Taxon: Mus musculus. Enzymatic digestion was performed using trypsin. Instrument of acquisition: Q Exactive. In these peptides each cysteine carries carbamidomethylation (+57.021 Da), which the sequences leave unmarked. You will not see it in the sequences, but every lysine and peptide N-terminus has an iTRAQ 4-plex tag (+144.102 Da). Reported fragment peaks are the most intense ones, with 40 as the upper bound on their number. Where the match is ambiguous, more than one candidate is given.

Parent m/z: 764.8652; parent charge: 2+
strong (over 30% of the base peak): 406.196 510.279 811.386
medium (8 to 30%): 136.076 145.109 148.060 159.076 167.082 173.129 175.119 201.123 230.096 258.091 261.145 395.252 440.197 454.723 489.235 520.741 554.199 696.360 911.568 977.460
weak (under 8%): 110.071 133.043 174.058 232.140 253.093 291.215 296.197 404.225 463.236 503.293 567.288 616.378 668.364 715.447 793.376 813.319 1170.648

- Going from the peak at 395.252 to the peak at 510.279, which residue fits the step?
  The observed gap, 115.027, agrees with the residue mass of aspartate (D), 115.027.

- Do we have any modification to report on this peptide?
  The answer is no.

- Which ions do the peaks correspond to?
  y1 = 148.06, y2 = 261.15, b2 = 395.25, b3 = 510.28, b4 = 696.36, b5 = 811.39, b5(2+) = 406.20, b6(2+) = 454.72, b5-H2O = 793.38, a4 = 668.36, int LS-CO = 173.13, int LS = 201.12, int PC-CO = 230.10, int HD = 253.09, int PC = 258.09, int HDWD = 554.20, imm. H = 110.07, imm. C(cam) = 133.04, whole tag = 145.11

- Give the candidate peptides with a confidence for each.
  IHDWDPCLSLE - 99%